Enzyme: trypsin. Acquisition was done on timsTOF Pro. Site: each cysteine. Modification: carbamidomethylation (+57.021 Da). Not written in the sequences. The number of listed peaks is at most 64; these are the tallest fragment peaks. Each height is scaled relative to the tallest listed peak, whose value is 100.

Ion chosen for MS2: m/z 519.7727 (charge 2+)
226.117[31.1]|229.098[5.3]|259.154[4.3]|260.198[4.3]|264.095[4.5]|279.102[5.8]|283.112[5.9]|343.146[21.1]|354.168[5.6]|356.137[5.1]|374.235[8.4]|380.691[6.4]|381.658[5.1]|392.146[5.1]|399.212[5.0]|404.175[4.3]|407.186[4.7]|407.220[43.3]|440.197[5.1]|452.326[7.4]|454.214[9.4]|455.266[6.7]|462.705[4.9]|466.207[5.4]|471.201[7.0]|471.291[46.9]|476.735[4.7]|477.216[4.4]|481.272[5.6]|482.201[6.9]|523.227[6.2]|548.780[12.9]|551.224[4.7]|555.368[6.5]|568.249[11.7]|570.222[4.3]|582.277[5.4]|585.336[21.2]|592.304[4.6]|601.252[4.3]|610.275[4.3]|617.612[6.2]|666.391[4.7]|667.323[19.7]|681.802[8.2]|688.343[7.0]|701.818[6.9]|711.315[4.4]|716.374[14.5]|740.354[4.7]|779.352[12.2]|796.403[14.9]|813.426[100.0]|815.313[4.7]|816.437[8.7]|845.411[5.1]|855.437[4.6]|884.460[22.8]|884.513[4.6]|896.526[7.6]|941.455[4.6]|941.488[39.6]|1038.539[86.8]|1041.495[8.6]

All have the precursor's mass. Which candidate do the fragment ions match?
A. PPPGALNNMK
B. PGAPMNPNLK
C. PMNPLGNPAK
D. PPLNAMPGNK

B fits best. b and y ions matched: 1 for A, 13 for B, 4 for C and 1 for D.

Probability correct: 0.99
Labelled peaks:
- 226.117: b_3
- 229.098: int PM
- 260.198: y_2
- 374.235: y_3
- 407.220: y_7^2
- 440.197: int PMNP
- 454.214: b_5
- 471.291: y_4
- 551.224: b_6-NH3
- 568.249: b_6
- 585.336: y_5
- 667.323: int PMNPNL
- 716.374: y_6
- 779.352: b_8
- 796.403: y_7-NH3
- 813.426: y_7
- 884.460: y_8
- 941.488: y_9
- 1038.539: parent